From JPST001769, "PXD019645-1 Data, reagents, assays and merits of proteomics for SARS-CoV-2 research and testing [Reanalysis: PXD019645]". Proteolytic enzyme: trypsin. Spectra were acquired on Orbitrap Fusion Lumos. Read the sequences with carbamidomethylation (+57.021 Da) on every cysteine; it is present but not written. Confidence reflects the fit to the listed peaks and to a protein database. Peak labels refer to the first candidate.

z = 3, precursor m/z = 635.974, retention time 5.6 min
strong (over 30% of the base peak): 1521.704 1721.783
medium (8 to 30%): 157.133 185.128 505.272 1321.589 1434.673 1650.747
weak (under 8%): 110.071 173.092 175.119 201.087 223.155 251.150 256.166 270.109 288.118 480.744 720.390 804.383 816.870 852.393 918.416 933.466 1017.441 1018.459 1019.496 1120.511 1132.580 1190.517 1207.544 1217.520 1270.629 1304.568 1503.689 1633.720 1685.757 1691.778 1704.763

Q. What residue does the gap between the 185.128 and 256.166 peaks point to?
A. The spacing comes out at 71.038. That corresponds to alanine (A), residue mass 71.037.

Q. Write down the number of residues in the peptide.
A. Its length is 18 residues.

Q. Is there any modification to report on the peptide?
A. No, none to report.

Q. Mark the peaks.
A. 175.12 y_1 | 505.27 y_5 | 804.38 y_8 | 480.74 y_9²⁺ | 1120.51 y_10 | 1207.54 y_11 | 1321.59 y_12 | 1434.67 y_13 | 1521.70 y_14 | 1650.75 y_15 | 1721.78 y_16 | 185.13 b_2 | 256.17 b_3 | 1190.52 y_11-NH3 | 1304.57 y_12-NH3 | 1503.69 y_14-H2O | 1633.72 y_15-NH3 | 816.87 y_15-H2O²⁺ | 1704.76 y_16-NH3 | 852.39 y_16-H2O²⁺ | 157.13 a_2 | 173.09 int(AT) | 201.09 int(AE) | 270.11 int(AES-H2O) | 288.12 int(AES)

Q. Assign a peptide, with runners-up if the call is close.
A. {"AIAESLNSCRPSDASATR": "99%"}

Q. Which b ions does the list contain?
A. b2 and b3.

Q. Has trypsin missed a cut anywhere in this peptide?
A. Missed sites: 0.

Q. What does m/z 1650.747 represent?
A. It is y_15 at m/z 1650.747: the last 15 residues (ESLNSCRPSDASATR), charge 1+.